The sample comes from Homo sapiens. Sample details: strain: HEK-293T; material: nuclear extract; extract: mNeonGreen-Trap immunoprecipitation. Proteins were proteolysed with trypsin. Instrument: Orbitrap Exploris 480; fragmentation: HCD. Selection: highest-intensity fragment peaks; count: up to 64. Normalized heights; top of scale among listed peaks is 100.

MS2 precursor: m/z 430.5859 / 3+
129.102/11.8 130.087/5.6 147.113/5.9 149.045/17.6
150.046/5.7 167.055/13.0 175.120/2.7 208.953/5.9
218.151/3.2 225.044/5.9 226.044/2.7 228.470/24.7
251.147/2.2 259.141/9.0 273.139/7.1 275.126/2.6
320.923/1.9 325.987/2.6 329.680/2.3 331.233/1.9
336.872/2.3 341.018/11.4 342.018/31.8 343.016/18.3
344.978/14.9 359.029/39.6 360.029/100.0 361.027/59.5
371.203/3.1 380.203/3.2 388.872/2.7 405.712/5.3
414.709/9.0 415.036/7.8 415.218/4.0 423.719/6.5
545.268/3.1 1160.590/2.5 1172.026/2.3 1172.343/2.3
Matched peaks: 147.113: y1 | 218.151: y2 | 331.233: y3 | 545.268: b5 | 273.139: b5++ | 329.680: b6++ | 380.203: b7++ | 423.719: b8++ | 129.102: y1-H2O | 130.087: y1-NH3 | 371.203: b7-H2O++ | 414.709: b8-H2O++
Putative peptide: RGHGHLTSILAK
Estimated confidence: probable, 90%
Other candidates: none close
Modifications: none
Elemental formula: C56H96N20O15
Calculated monoisotopic mass: 1288.7364 Da
Intensity explained: 14%
Backbone bonds with an ion: 7 of 11
Measured neutral mass: 1288.736 Da